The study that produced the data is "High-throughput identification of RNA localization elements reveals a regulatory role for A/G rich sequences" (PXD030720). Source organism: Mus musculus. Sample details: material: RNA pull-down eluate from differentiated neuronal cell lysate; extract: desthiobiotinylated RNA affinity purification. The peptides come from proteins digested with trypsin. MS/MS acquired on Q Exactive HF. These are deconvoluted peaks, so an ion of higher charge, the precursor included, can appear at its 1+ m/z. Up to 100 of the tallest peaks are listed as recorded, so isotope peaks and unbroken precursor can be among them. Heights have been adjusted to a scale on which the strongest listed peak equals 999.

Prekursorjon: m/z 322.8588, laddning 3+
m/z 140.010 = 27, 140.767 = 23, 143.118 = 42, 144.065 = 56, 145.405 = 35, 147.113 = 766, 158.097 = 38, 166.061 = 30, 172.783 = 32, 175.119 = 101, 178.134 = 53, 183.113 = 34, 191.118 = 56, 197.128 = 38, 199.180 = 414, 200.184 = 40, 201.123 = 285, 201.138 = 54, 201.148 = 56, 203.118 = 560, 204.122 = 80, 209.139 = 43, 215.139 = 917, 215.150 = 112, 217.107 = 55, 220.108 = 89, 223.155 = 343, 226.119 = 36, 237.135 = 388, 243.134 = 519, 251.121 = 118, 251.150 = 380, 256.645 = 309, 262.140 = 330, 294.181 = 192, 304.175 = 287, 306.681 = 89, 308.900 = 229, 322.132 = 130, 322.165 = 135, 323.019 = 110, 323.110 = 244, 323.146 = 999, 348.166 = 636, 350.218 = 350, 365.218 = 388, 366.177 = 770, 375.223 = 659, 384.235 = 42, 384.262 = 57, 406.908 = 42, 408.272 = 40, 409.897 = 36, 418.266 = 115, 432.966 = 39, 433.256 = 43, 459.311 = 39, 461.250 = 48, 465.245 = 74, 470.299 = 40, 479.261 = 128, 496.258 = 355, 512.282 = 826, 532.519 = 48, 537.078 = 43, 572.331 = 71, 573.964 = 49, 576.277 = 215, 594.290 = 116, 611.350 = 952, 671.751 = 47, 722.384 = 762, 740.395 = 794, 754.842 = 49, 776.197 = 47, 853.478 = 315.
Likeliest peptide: ILEVHIDK, confident
Formula: C44H75N11O13 | Share of listed intensity explained: 47% | Cleavages seen: 7 of 7 | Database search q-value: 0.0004 | Protein match: DnaJ homolog subfamily A member 1 (Dnaja1, P63037) | Species: Mus musculus | Residues the ladder does not order: none
Matched peaks: 147.11 y(1), 262.14 y(2), 375.22 y(3), 512.28 y(4), 256.65 y(4) 2+, 611.35 y(5), 740.40 y(6), 853.48 y(7), 722.38 y(6)-H2O, 199.18 a(2), 348.17 internal-EVH-H2O, 350.22 internal-VHI, 366.18 internal-EVH, 465.25 internal-VHID, 479.26 internal-LEVH, 200.18 a(2) 13C